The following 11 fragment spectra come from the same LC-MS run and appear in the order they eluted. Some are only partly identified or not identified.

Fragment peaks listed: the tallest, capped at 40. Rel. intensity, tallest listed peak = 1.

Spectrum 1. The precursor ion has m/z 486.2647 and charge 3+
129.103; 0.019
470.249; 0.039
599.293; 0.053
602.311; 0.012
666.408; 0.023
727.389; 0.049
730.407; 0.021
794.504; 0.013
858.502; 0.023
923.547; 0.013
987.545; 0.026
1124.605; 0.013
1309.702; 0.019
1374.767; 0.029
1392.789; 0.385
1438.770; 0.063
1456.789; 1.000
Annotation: 470.249: y4, 599.293: y5, 602.311: b6, 666.408: b7-CH4SO, 727.389: y6, 730.407: b7, 794.504: b8-CH4SO, 858.502: b8, 923.547: b9-CH4SO, 987.545: b9, 1124.605: b10, 1456.789: precursor
Leading candidate: RLM(+15.99)GAGKKEHTGR
Est. probability: 90%
Mass error: -0.4 ppm
Stretches of unproven order: R1-G6, T11-R13

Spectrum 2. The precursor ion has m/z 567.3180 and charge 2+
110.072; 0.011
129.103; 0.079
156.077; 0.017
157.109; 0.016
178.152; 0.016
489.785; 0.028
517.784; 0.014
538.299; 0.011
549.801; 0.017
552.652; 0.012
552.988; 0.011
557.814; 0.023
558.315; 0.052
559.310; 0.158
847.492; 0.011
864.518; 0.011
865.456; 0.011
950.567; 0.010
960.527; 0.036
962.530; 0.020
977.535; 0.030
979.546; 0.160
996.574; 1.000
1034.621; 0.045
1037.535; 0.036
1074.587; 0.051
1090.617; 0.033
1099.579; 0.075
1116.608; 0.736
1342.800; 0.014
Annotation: 110.072: Imm-H, 156.077: y1, 489.785: b8++, 558.315: precursor-H2O++, 847.492: b7-NH3, 864.518: b7, 977.535: y8
Leading candidate: RQNPRIVNH
Est. probability: 90%
Mass error: +0.1 ppm
Stretches of unproven order: Q2-V7

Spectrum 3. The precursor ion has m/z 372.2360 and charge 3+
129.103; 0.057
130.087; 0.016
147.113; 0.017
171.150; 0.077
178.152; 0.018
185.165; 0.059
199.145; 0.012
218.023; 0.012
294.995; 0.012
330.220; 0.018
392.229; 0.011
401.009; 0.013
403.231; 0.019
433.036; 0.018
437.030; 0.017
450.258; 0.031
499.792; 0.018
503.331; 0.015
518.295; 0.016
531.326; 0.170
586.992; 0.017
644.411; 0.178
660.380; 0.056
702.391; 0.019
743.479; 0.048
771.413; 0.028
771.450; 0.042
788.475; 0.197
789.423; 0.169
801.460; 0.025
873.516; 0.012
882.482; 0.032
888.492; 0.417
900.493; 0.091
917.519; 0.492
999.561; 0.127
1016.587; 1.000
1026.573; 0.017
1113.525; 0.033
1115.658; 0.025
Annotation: 129.103: y1-H2O, 130.087: y1-NH3, 147.113: y1, 518.295: y5, 873.516: y8
Leading candidate: KLLNKNGTVK
Est. probability: 55%

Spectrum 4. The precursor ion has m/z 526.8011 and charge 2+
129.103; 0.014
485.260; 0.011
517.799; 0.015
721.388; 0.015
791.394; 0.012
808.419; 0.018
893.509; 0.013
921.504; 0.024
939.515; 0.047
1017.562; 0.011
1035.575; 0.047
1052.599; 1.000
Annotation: 485.260: b4, 517.799: precursor-H2O++, 721.388: b6, 791.394: b7-NH3, 808.419: b7, 893.509: a8, 921.504: b8, 1052.599: precursor
Leading candidate: RRGDVHSLL
Est. probability: 90%
Mass error: -1.0 ppm
Stretches of unproven order: R1-D4, V5-H6

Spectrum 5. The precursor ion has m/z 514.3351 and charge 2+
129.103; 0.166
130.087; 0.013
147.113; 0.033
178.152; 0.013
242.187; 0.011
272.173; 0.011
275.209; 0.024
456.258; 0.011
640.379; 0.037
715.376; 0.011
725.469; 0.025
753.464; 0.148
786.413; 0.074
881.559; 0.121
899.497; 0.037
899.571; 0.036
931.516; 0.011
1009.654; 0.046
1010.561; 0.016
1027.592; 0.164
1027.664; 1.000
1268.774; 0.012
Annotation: 129.103: y1-H2O, 130.087: y1-NH3, 147.113: y1, 275.209: y2, 456.258: b4, 640.379: b6, 725.469: a7, 753.464: b7, 881.559: b8, 1027.664: precursor
Leading candidate: ALRDALLKK
Est. probability: 99%
Mass error: +0.7 ppm
Stretches of unproven order: A1-D4, A5-L6

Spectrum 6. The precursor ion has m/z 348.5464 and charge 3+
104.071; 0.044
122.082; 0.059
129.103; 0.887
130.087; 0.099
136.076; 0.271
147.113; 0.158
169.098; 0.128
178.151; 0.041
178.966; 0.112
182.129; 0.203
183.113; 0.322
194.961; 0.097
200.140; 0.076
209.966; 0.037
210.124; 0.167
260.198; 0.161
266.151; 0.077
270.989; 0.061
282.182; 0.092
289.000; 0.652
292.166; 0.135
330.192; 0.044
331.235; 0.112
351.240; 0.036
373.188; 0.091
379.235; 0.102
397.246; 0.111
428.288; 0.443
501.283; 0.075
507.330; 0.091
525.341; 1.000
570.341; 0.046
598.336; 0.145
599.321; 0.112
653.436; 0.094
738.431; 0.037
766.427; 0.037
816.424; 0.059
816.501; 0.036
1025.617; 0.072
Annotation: 129.103: y1-H2O, 130.087: y1-NH3, 136.076: Imm-Y, 147.113: y1, 169.098: int. PA, 200.140: a2, 210.124: b2-H2O, 260.198: y2, 266.151: int. PPA, 282.182: int. PAL, 292.166: int. YK, 331.235: y3, 373.188: b3-H2O, 379.235: int. PPAL, 428.288: y4, 501.283: b4-H2O, 525.341: y5, 598.336: b5-H2O, 599.321: b5-NH3, 653.436: y6, 766.427: b7-H2O, 816.501: y7
Leading candidate: QVYKPPALK
Est. probability: 99%
Mass error: -0.1 ppm
Stretches of unproven order: Q1-V2

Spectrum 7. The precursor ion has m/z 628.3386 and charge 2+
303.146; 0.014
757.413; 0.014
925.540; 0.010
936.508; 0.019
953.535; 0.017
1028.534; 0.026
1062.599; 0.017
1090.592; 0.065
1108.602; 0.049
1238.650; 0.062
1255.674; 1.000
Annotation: 303.146: y2, 757.413: b6, 925.540: a8, 936.508: b8-NH3, 953.535: b8, 1028.534: y8, 1062.599: a9, 1090.592: b9, 1255.674: precursor
Leading candidate: ARPRFEPVHF
Est. probability: 90%
Mass error: +0.4 ppm
Stretches of unproven order: A1-R2, P3-E6, P7-V8

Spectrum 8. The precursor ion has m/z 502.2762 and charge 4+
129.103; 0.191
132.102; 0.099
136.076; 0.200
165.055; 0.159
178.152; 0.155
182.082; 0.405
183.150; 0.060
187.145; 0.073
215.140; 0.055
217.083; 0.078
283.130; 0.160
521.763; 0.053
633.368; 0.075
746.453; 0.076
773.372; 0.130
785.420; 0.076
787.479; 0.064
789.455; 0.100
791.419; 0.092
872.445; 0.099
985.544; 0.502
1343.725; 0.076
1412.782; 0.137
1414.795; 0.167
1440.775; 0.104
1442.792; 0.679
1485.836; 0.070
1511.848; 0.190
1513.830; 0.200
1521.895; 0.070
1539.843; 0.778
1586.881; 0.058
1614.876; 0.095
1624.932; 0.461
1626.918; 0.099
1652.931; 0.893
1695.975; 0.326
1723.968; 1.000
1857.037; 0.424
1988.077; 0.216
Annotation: 136.076: Imm-Y, 182.082: y1, 283.130: y2, 1343.725: b11, 1414.795: a12, 1442.792: b12, 1511.848: a13, 1539.843: b13, 1624.932: a14, 1652.931: b14, 1695.975: a15, 1723.968: b15, 1857.037: y16-H2O
Leading candidate: MFSRPFRKHGVVPLATY
Est. probability: 90%
Mass error: +1.8 ppm
Stretches of unproven order: M1-V11

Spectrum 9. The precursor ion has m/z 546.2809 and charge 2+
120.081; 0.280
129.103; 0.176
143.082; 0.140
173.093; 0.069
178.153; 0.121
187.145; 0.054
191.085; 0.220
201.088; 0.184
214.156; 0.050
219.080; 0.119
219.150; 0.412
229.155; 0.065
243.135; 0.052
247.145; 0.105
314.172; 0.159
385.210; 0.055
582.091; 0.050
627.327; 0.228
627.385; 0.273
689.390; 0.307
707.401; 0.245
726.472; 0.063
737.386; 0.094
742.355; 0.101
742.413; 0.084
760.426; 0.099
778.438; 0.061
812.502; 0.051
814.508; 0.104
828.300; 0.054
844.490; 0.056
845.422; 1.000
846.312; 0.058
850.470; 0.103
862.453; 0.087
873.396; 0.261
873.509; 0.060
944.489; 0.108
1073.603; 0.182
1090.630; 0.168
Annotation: 120.081: Imm-F, 219.150: a2, 243.135: y2-H2O, 247.145: b2, 627.385: y5, 742.413: y6, 845.422: y7, 944.489: y8
Leading candidate: FVCDIRPEI
Est. probability: 95%
Mass error: -0.8 ppm
Stretches of unproven order: I5-I9

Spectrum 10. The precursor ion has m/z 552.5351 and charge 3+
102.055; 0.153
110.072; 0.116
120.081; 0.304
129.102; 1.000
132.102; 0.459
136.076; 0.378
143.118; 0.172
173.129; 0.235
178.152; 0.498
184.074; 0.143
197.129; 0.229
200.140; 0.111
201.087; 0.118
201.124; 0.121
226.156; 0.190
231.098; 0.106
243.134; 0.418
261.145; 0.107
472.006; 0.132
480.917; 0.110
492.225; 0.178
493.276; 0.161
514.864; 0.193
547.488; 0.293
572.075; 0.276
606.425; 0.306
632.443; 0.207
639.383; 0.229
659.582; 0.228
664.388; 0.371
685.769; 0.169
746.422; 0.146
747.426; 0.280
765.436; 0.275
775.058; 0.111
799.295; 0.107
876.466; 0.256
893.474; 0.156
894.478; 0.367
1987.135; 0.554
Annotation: none made
Leading candidate: unidentified

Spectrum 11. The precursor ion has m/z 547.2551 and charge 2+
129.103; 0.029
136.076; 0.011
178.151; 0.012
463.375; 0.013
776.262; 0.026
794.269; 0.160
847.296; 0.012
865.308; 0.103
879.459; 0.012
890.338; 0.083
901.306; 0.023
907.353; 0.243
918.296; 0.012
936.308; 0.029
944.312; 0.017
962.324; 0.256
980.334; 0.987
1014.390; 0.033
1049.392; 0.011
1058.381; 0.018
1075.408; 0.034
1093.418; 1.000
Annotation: none made
Leading candidate: unassigned

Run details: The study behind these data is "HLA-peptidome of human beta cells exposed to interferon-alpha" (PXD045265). Species: Homo sapiens. Immunopeptidomics of the human ECN90 beta-cell line, resting or exposed to interferon-alpha, to see how the cytokine changes the HLA class I peptide repertoire. Only interferon-alpha-treated runs are present in this subset, with biological replicates split into odd and even HPLC fractions. Sample conditions: strain: ECN90 beta-cell line; material: pancreatic beta cells; treatment: interferon-alpha; fraction: odd HPLC fractions pool. No protease was used to prepare these peptides. MS used: Q Exactive HF.